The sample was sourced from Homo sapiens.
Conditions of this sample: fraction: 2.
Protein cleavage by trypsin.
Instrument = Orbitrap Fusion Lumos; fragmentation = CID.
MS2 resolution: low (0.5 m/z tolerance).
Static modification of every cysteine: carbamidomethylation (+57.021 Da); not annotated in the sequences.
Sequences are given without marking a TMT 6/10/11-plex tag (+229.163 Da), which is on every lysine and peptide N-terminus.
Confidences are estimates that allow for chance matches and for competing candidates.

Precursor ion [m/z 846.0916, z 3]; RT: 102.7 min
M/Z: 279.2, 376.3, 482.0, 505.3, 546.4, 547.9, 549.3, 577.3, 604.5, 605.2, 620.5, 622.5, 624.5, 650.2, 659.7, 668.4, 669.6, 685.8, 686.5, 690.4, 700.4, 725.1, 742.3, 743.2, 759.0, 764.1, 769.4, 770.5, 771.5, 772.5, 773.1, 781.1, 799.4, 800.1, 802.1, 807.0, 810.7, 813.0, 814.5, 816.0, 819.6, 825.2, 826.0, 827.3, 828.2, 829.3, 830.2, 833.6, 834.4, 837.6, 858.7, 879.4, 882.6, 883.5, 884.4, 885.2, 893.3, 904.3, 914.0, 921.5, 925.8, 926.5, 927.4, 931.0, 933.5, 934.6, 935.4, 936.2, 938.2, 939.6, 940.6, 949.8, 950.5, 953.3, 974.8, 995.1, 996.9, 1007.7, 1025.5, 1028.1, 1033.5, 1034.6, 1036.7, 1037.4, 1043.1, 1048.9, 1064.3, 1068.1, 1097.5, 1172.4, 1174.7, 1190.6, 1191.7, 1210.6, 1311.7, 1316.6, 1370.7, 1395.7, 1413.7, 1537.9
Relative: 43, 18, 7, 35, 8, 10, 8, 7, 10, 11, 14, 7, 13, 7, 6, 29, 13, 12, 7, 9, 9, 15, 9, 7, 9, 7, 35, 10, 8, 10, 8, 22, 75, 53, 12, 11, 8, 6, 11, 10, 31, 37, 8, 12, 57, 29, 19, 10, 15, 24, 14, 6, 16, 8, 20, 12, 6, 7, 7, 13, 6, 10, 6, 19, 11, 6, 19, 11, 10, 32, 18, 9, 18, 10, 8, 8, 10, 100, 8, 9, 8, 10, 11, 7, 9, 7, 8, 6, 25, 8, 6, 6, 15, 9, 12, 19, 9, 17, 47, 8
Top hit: NDSSCTEALYNIGLTYEK
Match probability: 0.90
Other contenders: n/a
Modified residues: only the fixed ones; Elemental formula: C104[13C]8H176N24[15N]2O38S; Theoretical neutral mass: 2535.2569 Da; Error: -1.5 ppm; Bond coverage: 10 of 17; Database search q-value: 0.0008; Species: Homo sapiens; Precursor neutral mass: 2535.253 Da; Order taken from the database: D2-S3, S4-L9, N11-I12
Peak labels:
376.3,y1
505.3,y2
546.4,b3
604.5,b9 2+
668.4,y3
669.6,y3 iso1
685.8,b10 2+
769.4,y4
770.5,y4 iso1
799.4,b12 2+
813.0,y12-H2O 2+
828.2,b13 2+
882.6,y5
883.5,y5 iso1
884.4,b14 2+
921.5,y6-H2O
935.4,b15 2+
939.6,y6
940.6,y6 iso1
1007.7,b16-H2O 2+
1034.6,y7-H2O
1097.5,y17 2+
1190.6,b9-NH3
1311.7,y9-H2O
1370.7,b10